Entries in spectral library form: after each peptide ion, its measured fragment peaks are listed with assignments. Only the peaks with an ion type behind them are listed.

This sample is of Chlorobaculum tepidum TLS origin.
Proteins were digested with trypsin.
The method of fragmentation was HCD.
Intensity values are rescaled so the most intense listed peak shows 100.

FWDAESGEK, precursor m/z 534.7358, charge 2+
187.07/5.3 "DA internal"
258.14/4.3 "y(2)-H2O+"
274.10/4.0 "ESG internal"
276.16/4.4 "y(2)+"
302.11/4.2 "WD internal"
306.16/36.0 "a(2)+"
316.11/3.5 "DAE internal"
333.18/8.3 "y(3)+"
334.15/9.0 "b(2)+"
373.15/2.4 "WDA internal"
420.21/22.6 "y(4)+"
449.18/3.4 "b(3)+"
452.69/7.9 "y(8)-NH3++"
531.24/3.3 "y(5)-H2O+"
549.25/7.9 "y(5)+"
620.29/23.0 "y(6)+"
717.30/5.4 "y(7)-H2O+"
735.31/100.0 "y(7)+"
921.40/28.3 "y(8)+"
Match probability: 99%

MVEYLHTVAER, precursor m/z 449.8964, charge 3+
201.09/5.8 "AE internal"
201.12/25.2 "TV internal"
203.12/100.0 "a(2)+"
229.12/33.2 "VE internal"
231.12/11.3 "b(2)+"
239.11/11.9 "HT internal"
251.15/19.7 "LH internal"
265.12/33.4 "EY-CO internal"
275.10/5.9 "EY-H2O internal"
293.11/24.3 "EY internal"
347.69/45.0 "y(6)-H2O++"
356.69/37.1 "y(6)++"
358.17/6.2 "y(3)-NH3+"
375.20/22.4 "y(3)+"
392.18/10.3 "VEY internal"
404.23/10.0 "y(7)-H2O++"
413.23/6.5 "y(7)++"
414.21/6.2 "YLH internal"
474.27/31.0 "y(4)+"
550.28/14.9 "y(9)-H2O++"
559.28/7.7 "y(9)++"
575.32/96.2 "y(5)+"
694.36/16.7 "y(6)-H2O+"
712.37/72.0 "y(6)+"
825.46/29.6 "y(7)+"
988.52/15.5 "y(8)+"
Match probability: 99%

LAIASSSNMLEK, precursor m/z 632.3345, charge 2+
185.13/86.2 "b(2)+"
256.17/9.4 "AIA internal"
258.15/11.2 "y(2)-H2O+"
276.16/8.3 "y(2)+"
298.21/15.3 "b(3)+"
389.24/11.4 "y(3)+"
520.28/7.6 "y(4)+"
531.27/8.3 "y(10)-H2O++"
721.36/11.4 "y(6)+"
808.39/31.0 "y(7)+"
877.41/7.5 "y(8)-H2O+"
895.42/91.6 "y(8)+"
966.46/100.0 "y(9)+"
1079.55/29.9 "y(10)+"
1150.59/7.5 "y(11)+"
Match probability: 99%

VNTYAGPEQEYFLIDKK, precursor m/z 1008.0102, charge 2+
197.09/20.7 "b(2)-NH3+"
214.12/100.0 "b(2)+"
226.12/20.3 "AGP internal"
275.21/53.3 "y(2)+"
284.12/22.0 "GPE internal"
297.16/71.2 "b(3)-H2O+"
315.17/71.5 "b(3)+"
318.15/10.9 "TYA-H2O internal"
336.16/11.9 "TYA internal"
355.16/29.4 "PEQ internal"
361.15/15.2 "NTY-H2O internal"
379.16/24.8 "NTY internal"
390.23/36.5 "y(3)+"
412.18/26.9 "GPEQ internal"
424.22/11.7 "YFL internal"
484.20/28.8 "PEQE internal"
503.32/29.2 "y(4)+"
763.47/26.2 "y(6)+"
794.33/18.9 "PEQEYF internal"
926.54/22.0 "y(7)+"
1409.73/23.6 "y(11)+"
1466.75/45.9 "y(12)+"
1467.75/58.9 "y(12)+ 13C"
1520.77/14.4 "y(13)-NH3+"
1537.79/31.8 "y(13)+"
1538.79/47.5 "y(13)+ 13C"
Match probability: 99%

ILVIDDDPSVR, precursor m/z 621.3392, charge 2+
185.16/17.7 "LV-CO internal"
199.18/51.2 "a(2)+"
201.12/3.2 "ID-CO internal"
213.16/7.9 "LV internal"
227.18/65.0 "b(2)+"
229.12/2.1 "ID internal"
326.24/14.4 "b(3)+"
440.26/2.2 "y(4)-H2O+"
441.25/5.2 "y(4)-NH3+"
458.27/100.0 "y(4)+"
573.30/13.0 "y(5)+"
688.33/13.3 "y(6)+"
803.35/44.1 "y(7)+"
916.44/56.4 "y(8)+"
1015.50/53.6 "y(9)+"
Match probability: 99%

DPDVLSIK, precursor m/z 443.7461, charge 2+
183.11/9.0 "LS-H2O internal"
185.09/100.0 "a(2)+"
187.11/16.2 "DV-CO internal"
195.08/13.0 "b(2)-H2O+"
201.12/20.5 "LS internal"
213.09/56.1 "b(2)+"
215.10/21.7 "DV internal"
260.20/51.7 "y(2)+"
282.18/10.3 "VLS-H2O internal"
300.19/12.0 "VLS internal"
312.16/21.5 "PDV internal"
328.11/58.3 "b(3)+"
328.19/18.6 "DVL internal"
347.23/63.8 "y(3)+"
386.23/33.1 "y(7)++"
399.19/7.8 "a(4)+"
415.22/15.1 "DVLS internal"
425.24/8.9 "PDVL internal"
427.18/9.8 "b(4)+"
460.31/51.0 "y(4)+"
559.38/29.4 "y(5)+"
674.41/85.1 "y(6)+"
771.46/9.0 "y(7)+"
Match probability: 99%